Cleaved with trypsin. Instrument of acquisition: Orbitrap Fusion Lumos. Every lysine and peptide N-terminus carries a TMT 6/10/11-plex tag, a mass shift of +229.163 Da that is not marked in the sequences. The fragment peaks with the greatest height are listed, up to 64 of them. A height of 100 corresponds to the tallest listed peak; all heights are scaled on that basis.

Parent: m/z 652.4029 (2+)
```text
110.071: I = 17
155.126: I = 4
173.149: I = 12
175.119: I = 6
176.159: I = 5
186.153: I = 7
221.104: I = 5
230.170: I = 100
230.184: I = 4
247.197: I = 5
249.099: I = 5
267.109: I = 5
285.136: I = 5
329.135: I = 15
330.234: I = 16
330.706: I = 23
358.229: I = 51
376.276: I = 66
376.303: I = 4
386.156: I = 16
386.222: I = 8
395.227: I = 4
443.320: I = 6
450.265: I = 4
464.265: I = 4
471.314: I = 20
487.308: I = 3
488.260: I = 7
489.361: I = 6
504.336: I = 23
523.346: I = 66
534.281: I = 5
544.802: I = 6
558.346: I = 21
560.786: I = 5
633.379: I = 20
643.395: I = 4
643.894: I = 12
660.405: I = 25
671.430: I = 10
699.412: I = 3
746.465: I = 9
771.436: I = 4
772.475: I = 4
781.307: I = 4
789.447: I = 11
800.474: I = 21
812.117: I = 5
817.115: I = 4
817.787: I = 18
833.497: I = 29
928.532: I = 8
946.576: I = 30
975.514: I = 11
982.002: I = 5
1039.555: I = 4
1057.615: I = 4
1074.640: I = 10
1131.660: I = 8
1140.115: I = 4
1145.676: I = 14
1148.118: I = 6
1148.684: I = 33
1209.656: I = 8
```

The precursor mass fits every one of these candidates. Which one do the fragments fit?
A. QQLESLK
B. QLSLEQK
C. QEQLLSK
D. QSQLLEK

Candidate B: QLSLEQK.

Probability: 99%
Ion assignments: 230.170: whole tag, 330.234: a1, 358.229: b1, 376.276: y1, 443.320: a2, 471.314: b2, 487.308: y2-NH3, 504.336: y2, 558.346: b3, 633.379: y3, 643.395: precursor-H2O 2+, 643.894: precursor-NH3 2+, 671.430: b4, 746.465: y4, 772.475: a5, 800.474: b5, 833.497: y5, 928.532: b6, 946.576: y6